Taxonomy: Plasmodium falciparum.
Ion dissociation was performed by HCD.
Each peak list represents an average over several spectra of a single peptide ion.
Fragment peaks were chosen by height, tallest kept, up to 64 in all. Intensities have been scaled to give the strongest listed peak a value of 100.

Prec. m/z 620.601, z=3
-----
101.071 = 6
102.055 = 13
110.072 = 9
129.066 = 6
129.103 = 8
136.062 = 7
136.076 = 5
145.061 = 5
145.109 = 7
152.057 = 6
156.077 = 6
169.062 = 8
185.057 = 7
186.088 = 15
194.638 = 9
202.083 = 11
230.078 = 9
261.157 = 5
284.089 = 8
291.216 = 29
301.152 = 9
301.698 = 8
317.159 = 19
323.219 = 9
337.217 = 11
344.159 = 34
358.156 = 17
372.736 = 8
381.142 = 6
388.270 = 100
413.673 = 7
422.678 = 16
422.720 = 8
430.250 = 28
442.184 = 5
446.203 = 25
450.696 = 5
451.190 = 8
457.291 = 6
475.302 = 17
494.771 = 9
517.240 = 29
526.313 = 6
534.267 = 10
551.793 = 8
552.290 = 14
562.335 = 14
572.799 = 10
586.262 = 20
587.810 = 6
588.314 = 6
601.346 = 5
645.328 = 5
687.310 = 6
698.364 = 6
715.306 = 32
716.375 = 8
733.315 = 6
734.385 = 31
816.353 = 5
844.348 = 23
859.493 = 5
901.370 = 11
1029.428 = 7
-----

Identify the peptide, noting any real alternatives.
[iTRAQ4plex]-GDEAS[Phospho]EEGQNGSSPK[iTRAQ4plex] (99%)

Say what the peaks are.
y1 (291.216) | y2 (388.270) | y2++ (194.638) | y3 (475.302) | y4 (562.335) | b2 (317.159) | b3 (446.203) | b4 (517.240) | y3-H2O (457.291) | y5-H2O (601.346) | y6-NH3 (716.375) | y7-NH3++ (422.720) | b5-H3PO4 (586.262) | b6-H3PO4 (715.306) | b7-H3PO4 (844.348) | b8-H3PO4 (901.370) | b9-H3PO4 (1029.428) | int. GS (145.061) | int. GQ (186.088) | imm. Q (101.071) | imm. E (102.055) | intact tag (145.109)